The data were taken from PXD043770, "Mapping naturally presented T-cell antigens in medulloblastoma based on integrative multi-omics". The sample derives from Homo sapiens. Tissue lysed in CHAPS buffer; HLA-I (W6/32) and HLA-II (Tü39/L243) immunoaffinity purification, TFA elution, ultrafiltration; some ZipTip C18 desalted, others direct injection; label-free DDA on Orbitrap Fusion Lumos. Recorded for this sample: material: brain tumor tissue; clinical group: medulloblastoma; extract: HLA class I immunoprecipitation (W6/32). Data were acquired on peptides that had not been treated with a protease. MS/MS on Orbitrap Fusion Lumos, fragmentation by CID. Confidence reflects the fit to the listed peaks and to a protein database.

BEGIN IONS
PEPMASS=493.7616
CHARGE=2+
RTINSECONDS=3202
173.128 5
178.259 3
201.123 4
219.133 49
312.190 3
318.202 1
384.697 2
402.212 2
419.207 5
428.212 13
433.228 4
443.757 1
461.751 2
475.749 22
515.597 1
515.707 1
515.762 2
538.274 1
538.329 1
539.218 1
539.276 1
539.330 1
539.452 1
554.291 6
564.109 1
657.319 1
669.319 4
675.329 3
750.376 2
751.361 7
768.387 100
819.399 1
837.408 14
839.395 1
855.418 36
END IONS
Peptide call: LSVQDQPSL
Estimated probability: 0.45
Alternative assignments: QSPENLVSL (prob. 0.10); LSVQDPQSL (prob. 0.05)
Peak assignments (first sequence): 219.13 y2+, 201.12 b2+, 768.39 b7+, 855.42 b8+, 669.32 y6-H2O+, 750.38 b7-H2O+, 751.36 b7-NH3+, 837.41 b8-H2O+, 173.13 a2+